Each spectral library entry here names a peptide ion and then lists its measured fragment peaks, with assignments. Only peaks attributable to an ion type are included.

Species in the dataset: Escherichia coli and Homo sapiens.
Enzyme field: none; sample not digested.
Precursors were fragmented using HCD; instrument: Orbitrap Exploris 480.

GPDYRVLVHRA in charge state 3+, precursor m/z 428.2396
110.071	177	imm(H)
127.087	334	a2
136.076	96	imm(Y)
155.081	113	b2
192.111	30	y3++
270.109	38	b3
295.141	32	b5++
383.215	193	y3
409.231	284	y10+++
482.284	220	y4
498.795	61	y8-NH3++
507.304	727	y8++
555.811	33	y9-H2O++
556.306	86	y9-NH3++
564.818	999	y9++
589.276	47	b5
595.374	82	y5
613.340	65	y10++
688.340	39	b6
694.441	51	y6
801.429	48	b7
Certainty: confident, 99%